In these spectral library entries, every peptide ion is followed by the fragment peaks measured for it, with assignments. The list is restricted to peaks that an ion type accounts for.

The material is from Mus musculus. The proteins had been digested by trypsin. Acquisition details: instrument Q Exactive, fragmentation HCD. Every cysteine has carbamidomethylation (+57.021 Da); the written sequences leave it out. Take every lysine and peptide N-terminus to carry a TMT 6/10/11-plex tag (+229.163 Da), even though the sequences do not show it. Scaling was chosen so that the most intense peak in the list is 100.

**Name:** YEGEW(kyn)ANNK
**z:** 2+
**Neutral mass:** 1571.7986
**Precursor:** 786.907
230.171(100) whole tag
365.239(11) a_1
376.276(15) y_1
393.234(16) b_1
473.292(3) y_2-NH3
490.321(7) y_2
494.281(6) a_2
522.277(14) b_2
579.299(5) b_3
587.337(2) y_3-NH3
604.363(10) y_3
675.399(6) y_4
680.343(6) a_4
708.340(7) b_4
778.401(2) p-NH3²⁺
848.449(5) y_5-NH3
865.473(3) y_5
898.415(9) b_5
969.455(3) b_6
1051.540(4) y_7
1083.498(3) b_7
1084.497(3) b_7 M+1
Est. probability: 90%

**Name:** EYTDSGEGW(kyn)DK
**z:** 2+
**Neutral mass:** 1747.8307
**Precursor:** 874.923
136.076(7) imm. Y
217.081(6) internal TD
230.170(100) whole tag
331.217(27) a_1
359.212(43) b_1
359.247(2) y_1-NH3
376.275(90) y_1
380.144(5) internal YTD
491.304(9) y_2
494.281(10) a_2
522.276(15) b_2
595.327(4) a_3
623.326(4) b_3
664.349(13) y_3-NH3
681.374(4) y_3
720.341(3) b_4-H2O
738.344(38) b_4
738.399(13) y_4
825.382(9) b_5
866.417(4) p-NH3²⁺
867.435(2) y_5
882.400(3) b_6
924.455(3) y_6
1011.486(16) y_7
1068.465(2) b_8
1373.564(15) b_10
1390.631(4) y_10
Est. probability: 90%

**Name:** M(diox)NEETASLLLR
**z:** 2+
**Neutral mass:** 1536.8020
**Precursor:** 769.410
102.056(5) imm. E
112.088(9) imm. R-NH3
157.108(5) y_1-H2O
158.093(20) y_1-NH3
175.119(64) y_1
199.181(9) internal LL-CO
227.176(7) internal LL
230.170(100) whole tag
271.177(14) y_2-NH3
365.207(7) a_1
384.262(6) y_3-NH3
393.200(22) b_1
479.249(6) a_2
507.243(8) b_2
608.292(9) a_3
636.285(18) b_3
672.439(5) y_6
737.334(5) a_4
760.900(5) p-NH3²⁺
761.402(6) p-NH3²⁺ M+1
765.329(19) b_4
773.489(14) y_7
848.364(8) b_5-H2O
866.374(14) b_5
902.529(7) y_8
937.414(13) b_6
1006.435(20) b_7-H2O
1024.448(27) b_7
1119.522(9) b_8-H2O
1137.533(11) b_8
1250.614(8) b_9
Est. probability: 90%